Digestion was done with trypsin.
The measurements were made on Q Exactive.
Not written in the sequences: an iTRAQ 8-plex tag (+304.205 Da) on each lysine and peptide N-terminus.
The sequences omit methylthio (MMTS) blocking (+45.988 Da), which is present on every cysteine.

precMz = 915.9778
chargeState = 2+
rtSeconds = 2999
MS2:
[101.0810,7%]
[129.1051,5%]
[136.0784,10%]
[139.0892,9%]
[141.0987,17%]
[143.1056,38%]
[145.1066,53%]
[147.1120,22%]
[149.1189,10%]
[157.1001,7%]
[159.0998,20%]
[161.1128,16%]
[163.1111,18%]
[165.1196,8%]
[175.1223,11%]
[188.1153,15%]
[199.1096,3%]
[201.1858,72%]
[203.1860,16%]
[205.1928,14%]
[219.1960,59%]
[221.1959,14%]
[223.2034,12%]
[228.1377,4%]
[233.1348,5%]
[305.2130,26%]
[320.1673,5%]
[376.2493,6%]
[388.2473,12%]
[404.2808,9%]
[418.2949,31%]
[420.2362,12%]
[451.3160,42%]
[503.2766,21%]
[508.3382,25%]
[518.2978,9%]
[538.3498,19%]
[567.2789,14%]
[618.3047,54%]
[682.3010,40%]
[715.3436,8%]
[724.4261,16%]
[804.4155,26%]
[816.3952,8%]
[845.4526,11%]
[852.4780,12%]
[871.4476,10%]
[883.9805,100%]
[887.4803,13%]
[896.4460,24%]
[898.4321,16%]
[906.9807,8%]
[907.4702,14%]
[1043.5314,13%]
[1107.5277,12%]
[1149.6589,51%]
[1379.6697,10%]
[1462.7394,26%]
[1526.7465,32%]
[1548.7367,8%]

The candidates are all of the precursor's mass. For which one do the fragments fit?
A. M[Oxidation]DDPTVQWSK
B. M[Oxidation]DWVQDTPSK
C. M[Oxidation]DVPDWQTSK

(A)
The b and y ions that match come to 8 for A, 3 for B and 3 for C.

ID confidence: confident
Annotated peaks:
305.21 → tag ion
451.32 → y1+
503.28 → b2-CH4SO+
518.30 → y6-NH3++
538.35 → y2+
567.28 → b2+
618.30 → b3-CH4SO+
682.30 → b3+
724.43 → y3+
852.48 → y4+
883.98 → precursor-CH4SO++
906.98 → precursor-H2O++
907.47 → precursor-NH3++
1043.53 → b7-CH4SO+
1107.53 → b7+
1149.66 → y7+